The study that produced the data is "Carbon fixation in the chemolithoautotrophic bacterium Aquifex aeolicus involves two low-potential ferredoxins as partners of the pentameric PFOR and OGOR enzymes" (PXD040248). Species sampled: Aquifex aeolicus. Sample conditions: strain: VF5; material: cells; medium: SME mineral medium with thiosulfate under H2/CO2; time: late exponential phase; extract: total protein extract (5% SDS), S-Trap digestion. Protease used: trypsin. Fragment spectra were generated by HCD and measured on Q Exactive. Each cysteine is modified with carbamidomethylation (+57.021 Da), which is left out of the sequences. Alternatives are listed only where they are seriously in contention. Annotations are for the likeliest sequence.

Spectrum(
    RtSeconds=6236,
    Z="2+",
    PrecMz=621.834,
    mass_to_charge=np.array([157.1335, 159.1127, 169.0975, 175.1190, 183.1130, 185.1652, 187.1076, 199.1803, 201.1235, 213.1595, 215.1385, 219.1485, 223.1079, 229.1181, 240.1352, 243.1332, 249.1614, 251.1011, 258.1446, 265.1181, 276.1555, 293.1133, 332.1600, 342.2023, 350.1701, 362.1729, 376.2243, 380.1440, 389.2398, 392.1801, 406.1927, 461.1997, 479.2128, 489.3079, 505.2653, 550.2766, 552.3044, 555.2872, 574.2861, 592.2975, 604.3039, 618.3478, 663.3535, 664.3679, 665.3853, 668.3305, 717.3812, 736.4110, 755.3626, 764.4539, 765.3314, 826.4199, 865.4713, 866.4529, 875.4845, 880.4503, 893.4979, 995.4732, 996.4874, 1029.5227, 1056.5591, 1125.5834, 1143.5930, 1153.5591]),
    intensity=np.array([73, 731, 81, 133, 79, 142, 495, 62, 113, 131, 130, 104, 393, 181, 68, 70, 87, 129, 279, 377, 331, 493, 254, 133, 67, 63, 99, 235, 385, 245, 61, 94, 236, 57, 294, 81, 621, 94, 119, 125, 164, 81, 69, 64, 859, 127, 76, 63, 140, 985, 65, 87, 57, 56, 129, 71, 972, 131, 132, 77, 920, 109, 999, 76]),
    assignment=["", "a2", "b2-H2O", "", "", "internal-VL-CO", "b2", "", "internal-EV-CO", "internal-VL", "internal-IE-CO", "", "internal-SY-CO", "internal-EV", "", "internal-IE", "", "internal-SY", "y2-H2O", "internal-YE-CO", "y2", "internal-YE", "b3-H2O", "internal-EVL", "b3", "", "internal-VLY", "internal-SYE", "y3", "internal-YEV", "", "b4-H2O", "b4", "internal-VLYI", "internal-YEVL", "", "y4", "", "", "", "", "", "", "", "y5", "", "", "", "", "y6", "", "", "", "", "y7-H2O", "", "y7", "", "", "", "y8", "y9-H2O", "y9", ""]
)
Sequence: VSYEVLYIEK (99%)
Molecular formula: C59H91N11O18
Explained intensity: 81%
Cleavages seen: 8 of 9
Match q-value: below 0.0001
Protein match: Transcriptional regulator (IclR family) (iclR, O66964)
Location: 111-120
Taxon: Aquifex aeolicus
Measured neutral mass: 1241.653 Da
Residues the ladder does not order: E9-K10